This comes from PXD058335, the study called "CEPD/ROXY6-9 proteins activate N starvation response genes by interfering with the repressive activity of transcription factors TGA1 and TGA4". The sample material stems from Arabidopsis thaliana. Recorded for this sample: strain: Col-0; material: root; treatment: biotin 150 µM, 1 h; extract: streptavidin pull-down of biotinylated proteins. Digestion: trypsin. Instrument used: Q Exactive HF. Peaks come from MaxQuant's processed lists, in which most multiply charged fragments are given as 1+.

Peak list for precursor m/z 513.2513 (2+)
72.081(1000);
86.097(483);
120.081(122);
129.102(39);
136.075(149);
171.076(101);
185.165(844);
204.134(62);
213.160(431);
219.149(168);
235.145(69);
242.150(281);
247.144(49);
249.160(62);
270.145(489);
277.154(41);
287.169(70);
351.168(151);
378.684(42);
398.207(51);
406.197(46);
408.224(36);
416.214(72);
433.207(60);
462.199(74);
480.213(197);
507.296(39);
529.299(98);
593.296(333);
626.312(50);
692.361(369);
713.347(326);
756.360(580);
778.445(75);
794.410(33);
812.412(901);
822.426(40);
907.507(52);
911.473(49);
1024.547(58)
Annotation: 72.08 = immonium V | 756.36 = y6 | 270.15 = b3 | 86.10 = immonium L/I | 692.36 = y6-CH4SO | 593.30 = y5 | 242.15 = a3 | 480.21 = y4 | 351.17 = y3 | 136.08 = immonium Y | 171.08 = b2 | 529.30 = y5-CH4SO | 462.20 = y4-H2O | 416.21 = y4-CH4SO | 287.17 = y3-CH4SO | 204.13 = y2 | 249.16 = YL-CO internal | 433.21 = b4 | 406.20 = YLE internal | 378.68 = y6^2 | 277.15 = YL internal | 129.10 = y1-H2O
Rank 1: [Formyl]-AAVYLEM[Oxidation]GK
P(correct): 90%
Alternative assignments: none
Mods: formylation on the N-terminus and oxidation on M7; Calculated mass: 1024.4899 Da; Precursor mass error: -1.8 ppm; Matched intensity: 59%; Bond coverage: 6 of 8; Measured neutral mass: 1024.488 Da